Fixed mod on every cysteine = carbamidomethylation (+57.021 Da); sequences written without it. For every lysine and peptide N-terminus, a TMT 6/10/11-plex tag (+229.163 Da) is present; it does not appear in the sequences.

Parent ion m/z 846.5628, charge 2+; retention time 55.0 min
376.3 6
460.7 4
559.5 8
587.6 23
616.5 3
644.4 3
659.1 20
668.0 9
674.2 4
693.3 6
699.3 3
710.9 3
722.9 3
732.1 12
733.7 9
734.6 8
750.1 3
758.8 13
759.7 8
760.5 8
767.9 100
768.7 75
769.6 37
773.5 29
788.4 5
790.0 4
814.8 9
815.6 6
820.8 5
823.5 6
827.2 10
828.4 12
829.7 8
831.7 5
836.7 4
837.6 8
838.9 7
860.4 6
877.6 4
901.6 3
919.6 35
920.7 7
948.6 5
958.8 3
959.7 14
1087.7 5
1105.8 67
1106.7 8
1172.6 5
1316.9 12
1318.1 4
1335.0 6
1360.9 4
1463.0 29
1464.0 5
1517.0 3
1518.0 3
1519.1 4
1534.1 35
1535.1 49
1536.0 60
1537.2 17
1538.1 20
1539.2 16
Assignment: KGESVKK
Confidence: 95%
Modified residues: only the fixed ones | Molecular formula: C65[13C]16H142N14[15N]4O19 | Calculated mass: 1691.1117 Da | Mass error: -0.4 ppm | Explained intensity: 30% | Bonds covered: 5 of 6 | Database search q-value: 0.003 | Species: Homo sapiens | Neutral mass: 1691.111 Da
Marked peaks:
376.3 6 y1
460.7 4 none
559.5 8 a1
587.6 23 b1
616.5 3 a2
644.4 3 b2
659.1 20 b6 2+
668.0 9 none
674.2 4 none
693.3 6 none
699.3 3 none
710.9 3 none
722.9 3 none
732.1 12 none
733.7 9 y2
734.6 8 none
750.1 3 none
758.8 13 none
759.7 8 none
760.5 8 none
767.9 100 none
768.7 75 none
769.6 37 none
773.5 29 b3
788.4 5 none
790.0 4 none
814.8 9 y3-H2O
815.6 6 none
820.8 5 none
823.5 6 none
827.2 10 none
828.4 12 none
829.7 8 none
831.7 5 none
836.7 4 none
837.6 8 parent-H2O 2+
838.9 7 none
860.4 6 none
877.6 4 none
901.6 3 y4-H2O
919.6 35 y4
920.7 7 y4 iso1
948.6 5 none
958.8 3 none
959.7 14 b5
1087.7 5 y6-H2O
1105.8 67 y6
1106.7 8 y6 iso1
1172.6 5 none
1316.9 12 b6
1318.1 4 b6 iso1
1335.0 6 none
1360.9 4 none
1463.0 29 none
1464.0 5 none
1517.0 3 none
1518.0 3 none
1519.1 4 none
1534.1 35 none
1535.1 49 none
1536.0 60 none
1537.2 17 none
1538.1 20 none
1539.2 16 none

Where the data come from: This sample is of Homo sapiens origin. Proximity-labeling proteomics compared the interaction partners of the closely related G protein subunits Gαi1 and Gαi2 to explain why Gαi1 engages targets such as PDZ-RhoGEF more strongly. Labeled proteins were digested on bead, multiplexed with TMT 11-plex and fractionated, so each run mixes all conditions. Proteolytic enzyme: trypsin. Acquisition: CID on Orbitrap Fusion. Fragment tolerance: 0.5 m/z.